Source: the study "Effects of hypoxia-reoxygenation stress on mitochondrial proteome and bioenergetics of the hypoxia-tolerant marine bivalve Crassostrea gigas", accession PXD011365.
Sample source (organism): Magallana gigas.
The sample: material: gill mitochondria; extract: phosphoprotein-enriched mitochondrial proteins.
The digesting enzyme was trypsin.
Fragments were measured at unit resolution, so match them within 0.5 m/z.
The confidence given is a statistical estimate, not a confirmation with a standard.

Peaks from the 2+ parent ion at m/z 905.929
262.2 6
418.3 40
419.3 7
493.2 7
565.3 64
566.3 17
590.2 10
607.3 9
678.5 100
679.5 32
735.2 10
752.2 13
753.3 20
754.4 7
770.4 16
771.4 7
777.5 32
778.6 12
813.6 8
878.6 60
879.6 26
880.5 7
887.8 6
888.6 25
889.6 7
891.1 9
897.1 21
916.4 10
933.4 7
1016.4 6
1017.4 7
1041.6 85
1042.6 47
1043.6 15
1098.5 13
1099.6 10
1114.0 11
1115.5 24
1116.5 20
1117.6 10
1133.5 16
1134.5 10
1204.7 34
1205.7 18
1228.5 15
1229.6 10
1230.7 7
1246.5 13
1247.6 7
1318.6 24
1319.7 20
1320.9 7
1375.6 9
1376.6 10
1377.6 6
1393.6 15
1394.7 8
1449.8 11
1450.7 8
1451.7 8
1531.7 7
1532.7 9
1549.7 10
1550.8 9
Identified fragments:
262.2 y2+
418.3 y4+
565.3 y5+
678.5 y6+
777.5 y7+
878.6 y8+
1041.6 y9+
1204.7 y10+
1318.6 y11+
1449.8 y12+
493.2 b4+
607.3 b5+
770.4 b6+
933.4 b7+
1133.5 b9+
1246.5 b10+
1393.6 b11+
1549.7 b13+
590.2 b5-NH3+
752.2 b6-H2O+
753.3 b6-NH3+
916.4 b7-NH3+
1016.4 b8-H2O+
1017.4 b8-NH3+
1115.5 b9-H2O+
1228.5 b10-H2O+
1375.6 b11-H2O+
1376.6 b11-NH3+
1531.7 b13-H2O+
1532.7 b13-NH3+
897.1 parent-H2O++
419.3 y4+ isotope
566.3 y5+ isotope
679.5 y6+ isotope
754.4 b6-NH3+ isotope
771.4 b6+ isotope
778.6 y7+ isotope
879.6 y8+ isotope
1042.6 y9+ isotope
1134.5 b9+ isotope
1205.7 y10+ isotope
1247.6 b10+ isotope
1319.7 y11+ isotope
1377.6 b11-NH3+ isotope
1394.7 b11+ isotope
1550.8 b13+ isotope
Peptide call: MTEMNYYTVLFGVSR, 99%
Elemental formula: C81H123N19O24S2 | Theoretical neutral mass: 1809.8430 Da | Observed mass: 1809.843 Da